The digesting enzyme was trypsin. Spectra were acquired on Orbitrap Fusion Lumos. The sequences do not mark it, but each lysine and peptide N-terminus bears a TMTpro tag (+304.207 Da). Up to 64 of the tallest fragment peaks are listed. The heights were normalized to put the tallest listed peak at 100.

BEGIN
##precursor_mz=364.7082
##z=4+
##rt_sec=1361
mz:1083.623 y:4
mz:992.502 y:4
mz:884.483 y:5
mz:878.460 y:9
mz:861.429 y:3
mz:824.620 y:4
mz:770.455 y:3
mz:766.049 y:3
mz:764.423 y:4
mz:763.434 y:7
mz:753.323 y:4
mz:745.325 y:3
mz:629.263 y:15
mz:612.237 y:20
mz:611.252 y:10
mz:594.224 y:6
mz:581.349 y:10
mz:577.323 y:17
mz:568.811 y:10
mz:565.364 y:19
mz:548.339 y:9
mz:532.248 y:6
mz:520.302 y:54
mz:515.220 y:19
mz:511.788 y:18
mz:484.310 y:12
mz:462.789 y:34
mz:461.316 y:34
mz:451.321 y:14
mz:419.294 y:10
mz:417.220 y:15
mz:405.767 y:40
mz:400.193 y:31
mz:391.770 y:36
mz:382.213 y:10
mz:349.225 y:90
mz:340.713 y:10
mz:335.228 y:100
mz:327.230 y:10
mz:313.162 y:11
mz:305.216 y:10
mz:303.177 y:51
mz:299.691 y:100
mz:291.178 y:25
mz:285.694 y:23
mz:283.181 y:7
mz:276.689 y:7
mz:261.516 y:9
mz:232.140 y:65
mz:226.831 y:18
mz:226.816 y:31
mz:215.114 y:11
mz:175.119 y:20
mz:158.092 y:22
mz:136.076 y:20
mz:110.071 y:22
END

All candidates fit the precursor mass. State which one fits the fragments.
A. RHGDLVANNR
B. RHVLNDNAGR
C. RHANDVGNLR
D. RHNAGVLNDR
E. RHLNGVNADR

RHVLNDNAGR, labeled B. Matching b and y ions: 3 for A, 12 for B, 3 for C, 3 for D and 3 for E.

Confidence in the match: 99%
Peak labels:
- imm. H, 110.071
- y1-NH3, 158.092
- y1, 175.119
- y2-NH3, 215.114
- y2, 232.140
- b2-NH3++, 291.178
- b2++, 299.691
- y3, 303.177
- intact tag, 305.216
- b3-NH3++, 340.713
- b3++, 349.225
- y4-NH3, 400.193
- b4++, 405.767
- y4, 417.220
- b1, 461.316
- b5++, 462.789
- b6-NH3++, 511.788
- y5-NH3, 515.220
- b6++, 520.302
- y5, 532.248
- b7-NH3++, 568.811
- b7++, 577.323
- b2-NH3, 581.349
- y6-NH3, 629.263